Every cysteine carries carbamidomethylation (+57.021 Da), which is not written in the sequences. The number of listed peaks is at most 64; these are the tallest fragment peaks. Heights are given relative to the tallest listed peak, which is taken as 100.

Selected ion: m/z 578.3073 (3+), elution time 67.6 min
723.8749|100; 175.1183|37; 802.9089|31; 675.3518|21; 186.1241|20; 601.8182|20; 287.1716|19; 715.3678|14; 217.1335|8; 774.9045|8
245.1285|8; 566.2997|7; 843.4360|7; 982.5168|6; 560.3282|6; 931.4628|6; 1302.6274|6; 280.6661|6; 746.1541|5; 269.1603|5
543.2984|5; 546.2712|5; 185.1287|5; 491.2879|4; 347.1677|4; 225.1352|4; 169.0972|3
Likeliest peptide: KGTPFAAQTAAESAARR (almost certain, 99%)
Modifications: none | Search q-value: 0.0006 | Residues whose order the peaks leave open: A7-E12, S13-R16
Ion assignments: 175.1183 [y1+], 560.3282 [y5+], 280.6661 [y5++], 566.2997 [y11++], 601.8182 [y12++], 675.3518 [y13++], 723.8749 [y14++], 802.9089 [y16++], 186.1241 [b2+], 287.1716 [b3+], 543.2984 [y5-NH3+], 715.3678 [y14-NH3++], 169.0972 [b2-NH3+], 269.1603 [b3-H2O+], 217.1335 [internal PF-CO], 245.1285 [internal PF]

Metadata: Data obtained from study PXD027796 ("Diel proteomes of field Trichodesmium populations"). Sample details: organism: Trichodesmium; material: colonies of mixed morphology; setting: open ocean surface, subtropical Atlantic; extract: SDS protein extract, tryptic digest. For digestion, trypsin was used. The measurements were made on Q Exactive HF.